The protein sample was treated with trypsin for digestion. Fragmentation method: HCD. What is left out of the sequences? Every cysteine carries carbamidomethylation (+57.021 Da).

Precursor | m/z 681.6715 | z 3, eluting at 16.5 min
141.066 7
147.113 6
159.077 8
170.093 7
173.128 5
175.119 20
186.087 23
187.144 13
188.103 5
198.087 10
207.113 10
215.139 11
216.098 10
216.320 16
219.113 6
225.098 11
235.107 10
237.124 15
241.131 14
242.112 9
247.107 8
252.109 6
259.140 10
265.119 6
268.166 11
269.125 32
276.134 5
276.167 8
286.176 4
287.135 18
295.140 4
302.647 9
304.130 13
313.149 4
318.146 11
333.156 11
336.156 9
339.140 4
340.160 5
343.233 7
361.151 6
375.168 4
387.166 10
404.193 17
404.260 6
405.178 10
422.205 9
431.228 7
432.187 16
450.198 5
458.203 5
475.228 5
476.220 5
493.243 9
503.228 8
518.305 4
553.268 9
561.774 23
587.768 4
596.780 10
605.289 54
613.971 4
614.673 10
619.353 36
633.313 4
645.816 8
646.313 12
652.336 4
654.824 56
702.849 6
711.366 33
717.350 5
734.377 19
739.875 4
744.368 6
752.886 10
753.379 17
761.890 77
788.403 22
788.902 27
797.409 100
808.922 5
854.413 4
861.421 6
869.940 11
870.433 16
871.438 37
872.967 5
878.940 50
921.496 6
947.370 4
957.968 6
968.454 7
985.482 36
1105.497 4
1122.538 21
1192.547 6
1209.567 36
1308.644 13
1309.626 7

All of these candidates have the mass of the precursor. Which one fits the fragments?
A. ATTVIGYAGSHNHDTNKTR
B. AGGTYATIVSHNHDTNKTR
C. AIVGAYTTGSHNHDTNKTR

AGGTYATIVSHNHDTNKTR, listed as B. Matched b and y ions: 14 for A, 24 for B and 14 for C.

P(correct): 0.99
Matched peaks:
  175.119 y1
  276.167 y2
  404.260 y3
  518.305 y4
  619.353 y5
  734.377 y6
  871.438 y7
  985.482 y8
  493.243 y8²⁺
  1122.538 y9
  561.774 y9²⁺
  1209.567 y10
  605.289 y10²⁺
  1308.644 y11
  654.824 y11²⁺
  711.366 y12²⁺
  761.890 y13²⁺
  797.409 y14²⁺
  878.940 y15²⁺
  957.968 y17²⁺
  186.087 b3
  287.135 b4
  450.198 b5
  1309.626 b13
  259.140 y2-NH3
  854.413 y7-NH3
  968.454 y8-NH3
  1192.547 y10-NH3
  596.780 y10-NH3²⁺
  645.816 y11-H2O²⁺
  702.849 y12-NH3²⁺
  752.886 y13-H2O²⁺
  753.379 y13-NH3²⁺
  788.403 y14-H2O²⁺
  788.902 y14-NH3²⁺
  869.940 y15-H2O²⁺
  870.433 y15-NH3²⁺
  269.125 b4-H2O
  432.187 b5-H2O
  503.228 b6-H2O
  717.350 b8-H2O
  646.313 b13-H2O²⁺
  422.205 a5
  141.066 int. GT-H2O
  159.077 int. GT
  187.144 int. TI-CO
  188.103 int. TN-CO
  198.087 int. TN-H2O
  207.113 int. YA-CO
  215.139 int. TI
  216.098 int. TN
  225.098 int. SH
  235.107 int. YA
  237.124 int. TY-CO
  247.107 int. TY-H2O
  252.109 int. HN
  265.119 int. TY
  268.166 int. ATI-H2O
  286.176 int. ATI
  318.146 int. TYA-H2O
  336.156 int. TYA
  339.140 int. SHN